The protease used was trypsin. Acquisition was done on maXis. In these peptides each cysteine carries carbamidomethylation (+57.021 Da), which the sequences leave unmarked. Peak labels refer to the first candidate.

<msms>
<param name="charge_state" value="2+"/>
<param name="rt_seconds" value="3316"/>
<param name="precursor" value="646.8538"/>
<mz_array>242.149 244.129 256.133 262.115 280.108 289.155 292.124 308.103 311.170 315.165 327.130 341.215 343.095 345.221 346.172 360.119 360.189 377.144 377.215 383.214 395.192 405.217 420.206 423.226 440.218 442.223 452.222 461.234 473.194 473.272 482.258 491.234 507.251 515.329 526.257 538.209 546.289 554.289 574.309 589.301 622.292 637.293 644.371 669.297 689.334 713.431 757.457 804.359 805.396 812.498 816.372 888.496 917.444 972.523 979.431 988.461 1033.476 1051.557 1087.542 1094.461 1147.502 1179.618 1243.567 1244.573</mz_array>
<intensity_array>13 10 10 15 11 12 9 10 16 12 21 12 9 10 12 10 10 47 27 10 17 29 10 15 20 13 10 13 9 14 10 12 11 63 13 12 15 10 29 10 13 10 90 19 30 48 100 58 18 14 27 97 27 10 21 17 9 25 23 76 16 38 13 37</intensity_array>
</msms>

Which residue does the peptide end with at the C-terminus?
That is arginine (R).

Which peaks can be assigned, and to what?
345.221	y3
515.329	y5
644.371	y6
757.457	y7
888.496	y8
1051.557	y9
1179.618	y11
242.149	b3
405.217	b4
377.215	a4
341.215	internal-GLVA

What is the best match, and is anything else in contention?
LGAYMLEGLVAR
ID confidence: very strong, 99%

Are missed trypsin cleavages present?
There are none.